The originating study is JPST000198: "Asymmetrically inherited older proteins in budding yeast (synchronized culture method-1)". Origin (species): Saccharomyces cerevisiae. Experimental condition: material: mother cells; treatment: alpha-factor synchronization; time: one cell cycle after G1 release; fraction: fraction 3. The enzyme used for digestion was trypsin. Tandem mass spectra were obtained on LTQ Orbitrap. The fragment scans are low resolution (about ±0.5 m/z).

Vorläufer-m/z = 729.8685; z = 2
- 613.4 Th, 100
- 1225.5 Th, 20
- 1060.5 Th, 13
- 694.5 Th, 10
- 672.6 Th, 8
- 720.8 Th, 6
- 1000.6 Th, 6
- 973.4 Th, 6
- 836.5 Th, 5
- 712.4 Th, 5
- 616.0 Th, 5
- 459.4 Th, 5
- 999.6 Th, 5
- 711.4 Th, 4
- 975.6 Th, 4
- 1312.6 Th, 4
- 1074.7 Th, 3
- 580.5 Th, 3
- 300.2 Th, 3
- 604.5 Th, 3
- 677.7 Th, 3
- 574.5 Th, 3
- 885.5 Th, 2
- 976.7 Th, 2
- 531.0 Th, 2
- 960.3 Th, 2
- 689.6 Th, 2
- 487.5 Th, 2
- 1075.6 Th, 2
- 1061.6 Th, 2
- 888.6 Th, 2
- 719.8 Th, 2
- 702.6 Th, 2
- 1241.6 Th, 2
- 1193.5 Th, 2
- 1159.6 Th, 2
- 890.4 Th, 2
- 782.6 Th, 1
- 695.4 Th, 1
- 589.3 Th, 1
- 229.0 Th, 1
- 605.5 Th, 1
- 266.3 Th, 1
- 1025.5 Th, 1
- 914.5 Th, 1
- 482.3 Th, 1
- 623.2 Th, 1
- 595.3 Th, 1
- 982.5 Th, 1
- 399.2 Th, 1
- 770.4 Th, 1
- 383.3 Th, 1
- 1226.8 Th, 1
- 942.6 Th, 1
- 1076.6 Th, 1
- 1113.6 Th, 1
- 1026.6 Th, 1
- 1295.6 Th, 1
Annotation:
459.4	y4
574.5	y5
689.6	y6
836.5	y7
973.4	y8
487.5	y8 2+
1060.5	y9
531.0	y9 2+
580.5	y10 2+
616.0	y11 2+
300.2	b3
885.5	b8
1000.6	b9
1312.6	b12
1061.6	y9 isotope
Putative IDs:
1. DLAVSHFDDLQAK: 0.90
Mods: none | Elemental formula: C64H99N17O22 | Calculated monoisotopic mass: 1457.7151 Da | Precursor mass error: +5.1 ppm | Matched intensity: 23% | Backbone bonds with an ion: 9 of 12 | From protein: tRNA (guanosine(18)-2'-O)-methyltransferase (TRM3, Q07527) | Residues: 562-574 | Organism: Saccharomyces cerevisiae | Residues the ladder does not order: D1-L2, L10-A12